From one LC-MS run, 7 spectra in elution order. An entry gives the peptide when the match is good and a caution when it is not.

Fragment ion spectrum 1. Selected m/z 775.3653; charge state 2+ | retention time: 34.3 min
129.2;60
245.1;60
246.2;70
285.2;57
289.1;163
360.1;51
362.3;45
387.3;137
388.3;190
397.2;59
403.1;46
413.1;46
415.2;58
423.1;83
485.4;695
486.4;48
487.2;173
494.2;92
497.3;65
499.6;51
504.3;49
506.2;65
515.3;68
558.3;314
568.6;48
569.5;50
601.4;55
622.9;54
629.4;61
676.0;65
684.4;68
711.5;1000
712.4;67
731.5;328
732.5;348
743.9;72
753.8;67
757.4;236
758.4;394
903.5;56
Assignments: none
Interpretation: no confident match

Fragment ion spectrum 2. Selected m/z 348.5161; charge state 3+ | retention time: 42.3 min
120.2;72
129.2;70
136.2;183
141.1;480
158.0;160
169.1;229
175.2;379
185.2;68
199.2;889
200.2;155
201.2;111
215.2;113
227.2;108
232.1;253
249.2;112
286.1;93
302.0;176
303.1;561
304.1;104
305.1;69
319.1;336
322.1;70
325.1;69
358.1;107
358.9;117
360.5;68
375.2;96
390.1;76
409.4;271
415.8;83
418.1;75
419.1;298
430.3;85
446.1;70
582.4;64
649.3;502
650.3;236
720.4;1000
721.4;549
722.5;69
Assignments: none
Interpretation: unassigned

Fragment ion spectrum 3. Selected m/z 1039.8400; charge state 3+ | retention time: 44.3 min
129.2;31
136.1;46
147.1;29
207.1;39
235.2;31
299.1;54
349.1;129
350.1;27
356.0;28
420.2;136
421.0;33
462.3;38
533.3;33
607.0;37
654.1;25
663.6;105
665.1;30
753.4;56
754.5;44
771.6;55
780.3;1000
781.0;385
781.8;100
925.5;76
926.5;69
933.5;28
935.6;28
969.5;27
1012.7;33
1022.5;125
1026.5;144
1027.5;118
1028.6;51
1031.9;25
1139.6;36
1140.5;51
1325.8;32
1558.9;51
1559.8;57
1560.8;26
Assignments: none
Interpretation: no peptide assigned

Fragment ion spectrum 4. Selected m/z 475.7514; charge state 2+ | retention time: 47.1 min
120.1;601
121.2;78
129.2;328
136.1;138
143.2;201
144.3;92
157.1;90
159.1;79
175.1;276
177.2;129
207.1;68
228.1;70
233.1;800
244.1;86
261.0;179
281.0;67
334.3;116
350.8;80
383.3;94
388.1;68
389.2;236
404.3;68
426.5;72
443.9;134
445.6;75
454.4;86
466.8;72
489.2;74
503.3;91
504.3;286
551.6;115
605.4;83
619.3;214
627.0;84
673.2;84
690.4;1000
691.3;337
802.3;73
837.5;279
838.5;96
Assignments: y1 at 175.1; y3 at 389.2; y4 at 504.3; y5 at 619.3; y6 at 690.4; y7 at 837.5; y1-H2O at 157.1; a2 at 233.1; precursor-H2O++ at 466.8; Imm-F at 120.1; y6 isotope at 691.3; y7 isotope at 838.5
Interpretation: IFADDLTR - 0.98

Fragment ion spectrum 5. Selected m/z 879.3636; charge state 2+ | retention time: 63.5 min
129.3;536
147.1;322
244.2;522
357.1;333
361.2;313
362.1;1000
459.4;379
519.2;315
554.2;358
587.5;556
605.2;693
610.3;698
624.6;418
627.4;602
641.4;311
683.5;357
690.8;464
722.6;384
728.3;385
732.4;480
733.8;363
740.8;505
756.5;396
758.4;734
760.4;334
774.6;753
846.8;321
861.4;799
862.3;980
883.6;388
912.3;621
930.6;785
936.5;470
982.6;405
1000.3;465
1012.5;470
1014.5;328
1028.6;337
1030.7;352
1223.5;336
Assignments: none
Interpretation: unidentified

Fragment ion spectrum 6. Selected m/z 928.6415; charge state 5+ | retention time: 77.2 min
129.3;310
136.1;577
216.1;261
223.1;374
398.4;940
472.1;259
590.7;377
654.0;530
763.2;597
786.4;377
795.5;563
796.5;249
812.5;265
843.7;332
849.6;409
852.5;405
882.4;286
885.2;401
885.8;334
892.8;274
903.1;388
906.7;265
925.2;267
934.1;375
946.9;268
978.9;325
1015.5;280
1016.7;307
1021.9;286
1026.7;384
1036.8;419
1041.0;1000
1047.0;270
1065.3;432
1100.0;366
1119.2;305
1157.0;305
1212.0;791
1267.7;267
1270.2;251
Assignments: none
Interpretation: unidentified

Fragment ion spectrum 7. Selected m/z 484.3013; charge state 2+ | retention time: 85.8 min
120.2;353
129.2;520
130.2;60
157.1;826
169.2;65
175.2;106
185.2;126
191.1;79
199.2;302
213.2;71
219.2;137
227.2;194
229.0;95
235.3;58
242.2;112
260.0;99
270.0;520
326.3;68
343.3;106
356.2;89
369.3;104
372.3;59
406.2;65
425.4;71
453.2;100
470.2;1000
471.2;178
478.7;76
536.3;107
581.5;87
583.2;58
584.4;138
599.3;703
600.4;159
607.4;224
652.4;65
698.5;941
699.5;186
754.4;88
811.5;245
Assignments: none
Interpretation: no peptide assigned

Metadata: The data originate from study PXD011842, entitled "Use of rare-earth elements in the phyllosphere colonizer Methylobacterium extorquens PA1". The sample was obtained from Methylorubrum extorquens PA1. The study examines how rare-earth elements such as La3+ regulate methanol dehydrogenases and other proteins in the phyllosphere bacterium Methylobacterium extorquens PA1. Proteomes of bacteria recovered from Arabidopsis thaliana leaves (in planta) were compared with those of bacteria grown on plates, and La3+-regulated proteins were identified in defined media. The proteins had been digested by trypsin. Instrument: Orbitrap Fusion; fragmentation: HCD. Fragment masses are of low resolution, good to about 0.5 m/z.